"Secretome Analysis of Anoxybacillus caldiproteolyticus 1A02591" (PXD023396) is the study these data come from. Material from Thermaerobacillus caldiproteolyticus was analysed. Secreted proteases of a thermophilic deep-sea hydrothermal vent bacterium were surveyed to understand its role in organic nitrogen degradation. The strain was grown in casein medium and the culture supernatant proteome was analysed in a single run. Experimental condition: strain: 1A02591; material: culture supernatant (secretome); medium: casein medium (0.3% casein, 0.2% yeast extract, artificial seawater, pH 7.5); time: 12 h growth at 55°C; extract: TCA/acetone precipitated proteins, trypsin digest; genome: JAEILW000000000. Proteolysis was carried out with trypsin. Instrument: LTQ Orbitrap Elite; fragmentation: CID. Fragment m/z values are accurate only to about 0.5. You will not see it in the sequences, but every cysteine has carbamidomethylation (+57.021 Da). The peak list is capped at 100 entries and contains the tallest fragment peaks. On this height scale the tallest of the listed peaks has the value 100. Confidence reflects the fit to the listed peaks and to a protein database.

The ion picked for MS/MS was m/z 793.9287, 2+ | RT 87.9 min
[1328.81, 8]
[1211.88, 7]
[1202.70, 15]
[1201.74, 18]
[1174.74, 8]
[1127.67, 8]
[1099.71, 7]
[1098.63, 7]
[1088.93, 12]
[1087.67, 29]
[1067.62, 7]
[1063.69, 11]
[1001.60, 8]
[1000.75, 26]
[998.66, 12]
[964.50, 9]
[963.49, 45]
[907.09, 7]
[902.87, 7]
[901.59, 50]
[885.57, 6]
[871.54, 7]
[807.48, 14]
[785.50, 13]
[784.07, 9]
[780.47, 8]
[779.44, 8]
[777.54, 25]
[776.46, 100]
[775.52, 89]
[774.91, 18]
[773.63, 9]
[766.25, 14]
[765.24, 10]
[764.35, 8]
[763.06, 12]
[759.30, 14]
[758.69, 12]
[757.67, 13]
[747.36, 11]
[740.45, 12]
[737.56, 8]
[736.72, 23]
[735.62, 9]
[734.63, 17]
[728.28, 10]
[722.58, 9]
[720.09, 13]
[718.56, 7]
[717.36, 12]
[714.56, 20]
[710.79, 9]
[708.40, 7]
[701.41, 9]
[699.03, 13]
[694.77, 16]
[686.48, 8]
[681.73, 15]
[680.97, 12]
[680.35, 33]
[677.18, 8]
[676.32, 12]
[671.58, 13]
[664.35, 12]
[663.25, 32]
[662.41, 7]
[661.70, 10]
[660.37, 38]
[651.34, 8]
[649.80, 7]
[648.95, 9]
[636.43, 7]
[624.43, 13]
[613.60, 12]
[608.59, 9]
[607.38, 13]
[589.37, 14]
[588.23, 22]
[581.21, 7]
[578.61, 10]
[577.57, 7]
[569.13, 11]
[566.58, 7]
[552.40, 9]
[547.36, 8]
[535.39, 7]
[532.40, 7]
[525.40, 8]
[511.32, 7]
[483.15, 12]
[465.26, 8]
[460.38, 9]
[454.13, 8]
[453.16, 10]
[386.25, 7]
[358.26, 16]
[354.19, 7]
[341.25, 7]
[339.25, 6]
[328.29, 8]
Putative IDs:
- GAAWNSVQIAESLLK: 0.99
Mods: none | Formula: C71H115N19O22 | Theoretical neutral mass: 1585.8464 Da | Error: -2.2 ppm | Matched intensity: 20% | Bonds covered: 8 of 14 | Protein: Aspartate-semialdehyde dehydrogenase (asd, A0A7W0BXE3) | Neutral mass: 1585.843 Da | Stretches of unproven order: G1-W4, S12-K15
Peak identities:
358.26: a_4
386.25: b_4
460.38: y_4
483.15: b_5-NH3
535.39: y_10-H2O^2+
589.37: y_5
660.37: y_6
686.48: b_7
773.63: y_7
901.59: y_8
998.66: b_10
1000.75: y_9
1001.60: y_9 isotope
1087.67: y_10
1127.67: b_11
1201.74: y_11
1202.70: y_11 isotope